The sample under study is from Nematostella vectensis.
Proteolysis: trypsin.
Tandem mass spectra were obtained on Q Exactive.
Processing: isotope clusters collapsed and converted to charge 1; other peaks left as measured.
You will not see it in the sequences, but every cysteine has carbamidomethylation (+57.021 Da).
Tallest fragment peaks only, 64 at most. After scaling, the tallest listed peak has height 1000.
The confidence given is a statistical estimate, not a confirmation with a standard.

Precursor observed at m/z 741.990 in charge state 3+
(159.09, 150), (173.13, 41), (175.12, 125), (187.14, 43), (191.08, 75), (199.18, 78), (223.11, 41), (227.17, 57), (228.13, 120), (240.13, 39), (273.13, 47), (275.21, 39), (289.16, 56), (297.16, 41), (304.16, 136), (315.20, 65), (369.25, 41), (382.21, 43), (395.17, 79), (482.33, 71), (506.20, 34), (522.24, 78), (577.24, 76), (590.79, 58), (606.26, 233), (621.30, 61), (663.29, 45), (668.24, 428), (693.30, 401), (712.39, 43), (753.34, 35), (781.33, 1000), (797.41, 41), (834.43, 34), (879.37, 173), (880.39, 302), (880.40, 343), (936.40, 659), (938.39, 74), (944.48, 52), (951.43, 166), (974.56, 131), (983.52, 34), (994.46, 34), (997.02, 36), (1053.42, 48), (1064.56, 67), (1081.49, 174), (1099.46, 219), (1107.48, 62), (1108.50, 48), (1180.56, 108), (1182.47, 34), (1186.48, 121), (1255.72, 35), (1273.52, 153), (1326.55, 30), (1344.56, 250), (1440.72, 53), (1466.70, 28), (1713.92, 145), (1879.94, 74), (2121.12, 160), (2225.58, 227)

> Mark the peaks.
| m/z | ion |
|---|---|
| 159.09 | W immonium |
| 175.12 | y1+ |
| 304.16 | y2+ |
| 606.26 | y5+ |
| 668.24 | b6+ |
| 693.30 | y6+ |
| 781.33 | b7+ |
| 879.37 | y7+ |
| 880.40 | b8+ |
| 936.40 | y8+ |
| 951.43 | b9+ |
| 1099.46 | y9+ |
| 1107.48 | b11-H2O+ |
| 1186.48 | y10+ |
| 1273.52 | y11+ |
| 1326.55 | y12-H2O+ |
| 1344.56 | y12+ |

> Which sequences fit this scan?
HDSPCALVASSYGWSGNMER [99%]

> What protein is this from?
Histidine kinase/HSP90-like ATPase domain-containing protein (NEMVEDRAFT_v1g181671, A7RT97), residues 658 to 677.